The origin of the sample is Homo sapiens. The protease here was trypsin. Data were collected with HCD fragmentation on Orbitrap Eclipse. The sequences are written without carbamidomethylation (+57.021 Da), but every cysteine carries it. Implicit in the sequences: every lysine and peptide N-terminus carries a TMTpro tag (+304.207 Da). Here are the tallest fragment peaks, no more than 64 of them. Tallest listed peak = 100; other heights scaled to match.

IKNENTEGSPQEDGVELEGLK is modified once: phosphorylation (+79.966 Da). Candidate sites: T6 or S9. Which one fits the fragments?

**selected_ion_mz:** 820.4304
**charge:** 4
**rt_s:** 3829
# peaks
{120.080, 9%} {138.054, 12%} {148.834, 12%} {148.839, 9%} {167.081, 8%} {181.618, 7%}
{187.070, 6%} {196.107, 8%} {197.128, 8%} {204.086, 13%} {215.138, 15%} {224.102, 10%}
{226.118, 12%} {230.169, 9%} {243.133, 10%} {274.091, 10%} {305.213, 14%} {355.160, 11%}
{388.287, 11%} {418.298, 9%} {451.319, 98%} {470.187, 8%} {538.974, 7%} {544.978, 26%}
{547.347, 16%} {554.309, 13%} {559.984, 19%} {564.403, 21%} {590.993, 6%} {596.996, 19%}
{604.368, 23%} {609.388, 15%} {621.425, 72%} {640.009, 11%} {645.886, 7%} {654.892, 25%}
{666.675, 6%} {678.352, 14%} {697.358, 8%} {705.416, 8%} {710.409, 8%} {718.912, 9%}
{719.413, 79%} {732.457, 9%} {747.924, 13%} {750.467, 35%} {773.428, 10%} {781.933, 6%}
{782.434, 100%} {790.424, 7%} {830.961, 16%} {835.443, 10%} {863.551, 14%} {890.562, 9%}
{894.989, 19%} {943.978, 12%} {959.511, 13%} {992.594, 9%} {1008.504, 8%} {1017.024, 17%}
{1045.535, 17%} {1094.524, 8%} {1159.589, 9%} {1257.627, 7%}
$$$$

A modification at S9 accounts for b6++ at 654.892, b7++ at 719.413 and b8++ at 747.924, whereas one at T6 does not. The modification resides on S9; written in full, IKNENTEGS[+79.9663]PQEDGVELEGLK.

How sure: confident
Assigned peaks: 187.07 (int EG), 215.14 (int EL-CO), 226.12 (int PQ), 243.13 (int EL), 305.21 (intact tag), 355.16 (int PQE), 418.30 (b1), 451.32 (y1), 470.19 (int PQED), 547.35 (b4++), 564.40 (y2), 604.37 (b5++), 621.43 (y3), 645.89 (b6-H2O++), 654.89 (b6++), 710.41 (b7-H2O++), 719.41 (b7++), 732.46 (y4-H2O), 747.92 (b8++), 750.47 (y4), 782.43 (b9-H3PO4++), 830.96 (b10-H3PO4++), 863.55 (y5), 894.99 (b11-H3PO4++), 943.98 (b11++), 959.51 (b12-H3PO4++), 992.59 (y6), 1008.50 (b12++), 1017.02 (b13-H3PO4++), 1045.54 (b14-H3PO4++), 1094.52 (b14++), 1159.59 (b16-H3PO4++)